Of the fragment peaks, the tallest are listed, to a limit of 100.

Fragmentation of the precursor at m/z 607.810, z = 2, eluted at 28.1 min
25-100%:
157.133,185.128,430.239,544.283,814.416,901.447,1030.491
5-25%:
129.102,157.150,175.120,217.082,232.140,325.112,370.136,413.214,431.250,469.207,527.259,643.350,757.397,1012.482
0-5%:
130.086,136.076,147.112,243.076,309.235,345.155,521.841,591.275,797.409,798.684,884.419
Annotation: 175.120 y1; 232.140 y2; 430.239 y4; 544.283 y5; 643.350 y6; 757.397 y7; 814.416 y8; 901.447 y9; 1030.491 y10; 185.128 b2; 413.214 y4-NH3; 527.259 y5-NH3; 884.419 y9-NH3; 1012.482 y10-H2O; 157.133 a2; 217.082 internal ES
Putative peptide: AIESGNVNPTGR
Probability: 99%
Mods: none; Theoretical neutral mass: 1213.6051 Da; Share of listed intensity explained: 83%; Backbone bonds with an ion: 9 of 11; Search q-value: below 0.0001; Protein match: L-Lactate dehydrogenase (ldh, Q1LQY1); Protein positions: 56-67; Neutral mass: 1213.605 Da; Order not shown by the fragments: A1-I2, P9-T10

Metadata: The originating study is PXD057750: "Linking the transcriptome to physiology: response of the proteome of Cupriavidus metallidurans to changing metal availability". organism=Cupriavidus metallidurans CH34. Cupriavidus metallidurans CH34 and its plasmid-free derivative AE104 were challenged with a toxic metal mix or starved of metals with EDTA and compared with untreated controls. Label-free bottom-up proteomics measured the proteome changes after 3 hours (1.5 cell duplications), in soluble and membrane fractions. Conditions of this sample: medium: Tris-buffered mineral salt medium with sodium gluconate. The peptides come from proteins digested with trypsin. Note that the data were acquired on Orbitrap Exploris 480 with HCD fragmentation.